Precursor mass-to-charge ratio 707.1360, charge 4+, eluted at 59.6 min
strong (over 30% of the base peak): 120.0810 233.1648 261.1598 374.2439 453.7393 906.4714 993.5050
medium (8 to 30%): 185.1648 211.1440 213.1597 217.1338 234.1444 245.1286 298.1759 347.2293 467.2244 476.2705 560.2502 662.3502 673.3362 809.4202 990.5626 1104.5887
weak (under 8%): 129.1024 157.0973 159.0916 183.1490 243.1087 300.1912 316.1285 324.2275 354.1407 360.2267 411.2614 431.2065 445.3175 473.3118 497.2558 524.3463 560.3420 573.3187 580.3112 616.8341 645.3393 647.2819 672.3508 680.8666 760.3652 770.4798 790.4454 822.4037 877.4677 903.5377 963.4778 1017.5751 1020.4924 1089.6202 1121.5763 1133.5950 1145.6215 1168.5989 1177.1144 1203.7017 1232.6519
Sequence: LFLVSPLIISHEINQQSPFWEISK 0.99
PTMs: none; Calculated mass: 2824.5164 Da; Error: -0.5 ppm; Explained intensity: 85%; Backbone bonds with an ion: 12 of 23; Organism: Homo sapiens; Neutral mass: 2824.515 Da
Annotated peaks: 906.4714 -> y7, 233.1648 -> a2, 261.1598 -> b2, 120.0810 -> immonium F, 993.5050 -> y8, 453.7393 -> y7^2, 374.2439 -> b3, 560.2502 -> internal PFWE, 662.3502 -> y5, 185.1648 -> internal LV-28, 809.4202 -> y6, 476.2705 -> y4, 234.1444 -> y2, 213.1597 -> internal LV, 347.2293 -> y3, 673.3362 -> y11-18^2, 298.1759 -> internal SPL, 211.1440 -> internal PL, 217.1338 -> internal PF-28, 467.2244 -> internal ISHE, 245.1286 -> internal PF, 354.1407 -> internal SHE, 183.1490 -> internal PL-28, 243.1087 -> internal NQ, 963.4778 -> y16-17^2, 411.2614 -> internal SPLI, 770.4798 -> b7, 324.2275 -> internal PLI, 760.3652 -> internal PFWEIS, 300.1912 -> internal LVS, 316.1285 -> internal WE, 431.2065 -> internal PFW, 1133.5950 -> y19^2, 560.3420 -> b5, 497.2558 -> y8^2, 473.3118 -> b4, 445.3175 -> a4, 1177.1144 -> y20^2, 159.0916 -> immonium W, 524.3463 -> internal PLIIS, 360.2267 -> internal FLV, 129.1024 -> y1-18, 1168.5989 -> y20-17^2

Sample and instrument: The analysed material came from Homo sapiens. The protein sample was treated with trypsin for digestion. The method of fragmentation was HCD.